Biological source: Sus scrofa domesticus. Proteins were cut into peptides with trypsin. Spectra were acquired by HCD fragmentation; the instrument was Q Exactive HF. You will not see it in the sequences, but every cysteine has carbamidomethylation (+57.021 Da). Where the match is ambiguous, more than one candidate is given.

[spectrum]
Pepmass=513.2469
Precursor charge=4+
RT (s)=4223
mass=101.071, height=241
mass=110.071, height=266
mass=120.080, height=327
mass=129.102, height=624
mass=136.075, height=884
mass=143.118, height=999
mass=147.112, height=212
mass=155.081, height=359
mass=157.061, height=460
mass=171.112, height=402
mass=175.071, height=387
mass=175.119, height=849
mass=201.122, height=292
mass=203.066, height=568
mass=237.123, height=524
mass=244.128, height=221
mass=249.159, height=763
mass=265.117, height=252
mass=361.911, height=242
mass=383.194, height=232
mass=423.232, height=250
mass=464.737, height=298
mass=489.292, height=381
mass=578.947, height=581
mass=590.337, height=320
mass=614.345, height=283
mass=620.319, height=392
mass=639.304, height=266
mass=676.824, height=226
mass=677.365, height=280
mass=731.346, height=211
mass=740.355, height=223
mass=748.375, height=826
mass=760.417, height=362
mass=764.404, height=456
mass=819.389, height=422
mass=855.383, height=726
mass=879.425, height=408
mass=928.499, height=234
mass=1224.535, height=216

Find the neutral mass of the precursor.
First m/z − 1.00728, then × 4: 2048.958 Da.

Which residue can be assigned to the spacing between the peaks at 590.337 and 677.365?
Between the peaks lies a gap of 87.028, matching serine (S), for which the residue mass is 87.032.

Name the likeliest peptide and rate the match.
SDLPGLDKDTEDSSTWKR - confident, 99%

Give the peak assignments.
mz,ion
175.12,y1+
578.95,y15+++
203.07,b2+
764.40,y6+
819.39,y14++
879.43,y7+
175.07,a2+
489.29,y3+
590.34,y4+
677.37,y5+
383.19,int(DLPG)
676.82,y11++
1224.54,y10+

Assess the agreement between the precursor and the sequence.
Theoretical m/z = 513.2485, thus error = -3.2 ppm.

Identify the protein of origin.
NHERF family PDZ scaffold protein 2 (NHERF2, A0A4X1VZQ0), residues 470 to 487; the same sequence is also encoded elsewhere (other genes: 5).

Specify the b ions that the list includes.
b2.